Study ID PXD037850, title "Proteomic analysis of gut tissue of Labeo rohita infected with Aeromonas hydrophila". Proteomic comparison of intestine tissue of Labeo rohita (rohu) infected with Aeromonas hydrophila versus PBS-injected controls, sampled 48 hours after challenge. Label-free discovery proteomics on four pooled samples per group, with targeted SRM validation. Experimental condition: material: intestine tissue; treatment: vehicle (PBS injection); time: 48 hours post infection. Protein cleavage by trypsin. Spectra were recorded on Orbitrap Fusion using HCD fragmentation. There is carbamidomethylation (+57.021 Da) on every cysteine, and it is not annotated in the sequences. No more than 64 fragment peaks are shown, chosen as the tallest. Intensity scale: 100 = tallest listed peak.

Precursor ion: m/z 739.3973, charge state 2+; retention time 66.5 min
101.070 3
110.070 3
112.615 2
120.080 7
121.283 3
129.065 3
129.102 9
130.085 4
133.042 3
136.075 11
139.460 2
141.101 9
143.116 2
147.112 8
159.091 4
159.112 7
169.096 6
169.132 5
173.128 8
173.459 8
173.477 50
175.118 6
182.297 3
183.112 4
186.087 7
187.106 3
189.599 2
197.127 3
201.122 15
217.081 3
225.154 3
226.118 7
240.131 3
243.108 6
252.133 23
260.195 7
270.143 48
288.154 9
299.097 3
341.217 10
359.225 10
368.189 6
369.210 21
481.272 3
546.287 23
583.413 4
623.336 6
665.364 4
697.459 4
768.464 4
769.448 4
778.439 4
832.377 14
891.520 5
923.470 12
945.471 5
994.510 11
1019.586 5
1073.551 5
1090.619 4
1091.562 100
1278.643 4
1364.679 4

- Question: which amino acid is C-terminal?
  Lysine [K].

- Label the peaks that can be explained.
  AG-CO internal: 101.070
imm. F: 120.080
AG internal: 129.065
y1-H2O: 129.102
y1-NH3: 130.085
PA-CO internal: 141.101
y1: 147.112
SV-CO internal: 159.112
PA internal: 169.096
VP-CO internal: 169.132
a2: 173.128
b2-H2O: 183.112
AGG internal: 186.087
SV internal: 187.106
VP internal: 197.127
b2: 201.122
PAG internal: 226.118
y2: 260.195
b3-H2O: 270.143
b3: 288.154
b4-H2O: 369.210
y11 2+: 546.287
y5: 623.336
y9: 923.470
y10: 994.510
y11-H2O: 1073.551
y11: 1091.562

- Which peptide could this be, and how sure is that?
    ISSVPAGGSVTFDLK [0.99]